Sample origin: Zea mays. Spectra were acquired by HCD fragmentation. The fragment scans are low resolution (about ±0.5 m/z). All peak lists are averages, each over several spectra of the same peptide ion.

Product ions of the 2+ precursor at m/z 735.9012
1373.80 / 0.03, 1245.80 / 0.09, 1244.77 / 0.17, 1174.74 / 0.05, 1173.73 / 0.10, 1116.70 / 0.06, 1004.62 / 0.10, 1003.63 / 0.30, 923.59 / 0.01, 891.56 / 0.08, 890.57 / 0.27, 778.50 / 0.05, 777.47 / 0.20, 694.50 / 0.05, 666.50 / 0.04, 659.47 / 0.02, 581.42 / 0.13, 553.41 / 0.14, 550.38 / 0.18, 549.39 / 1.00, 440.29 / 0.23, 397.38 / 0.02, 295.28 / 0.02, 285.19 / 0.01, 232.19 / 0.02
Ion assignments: y2 232.19 | y5 549.39 | y7 777.47 | y8 890.57 | y9 1003.63 | y10 1116.70 | y11 1173.73 | y12 1244.77 | y13 1373.80 | b6 581.42 | b7 694.50 | a5 440.29 | a6 553.41 | a7 666.50 | y5 13C 550.38 | y7 13C 778.50 | y8 13C 891.56 | y9 13C 1004.62 | y11 13C 1174.74 | y12 13C 1245.80
Putative peptide: PEAGLLILDPYGGR
Posterior probability: 0.99
Modified residues: none; Chemical formula: C67H107N17O20; Calculated mass: 1469.7878 Da; Explained intensity: 98%; Bonds covered: 9 of 13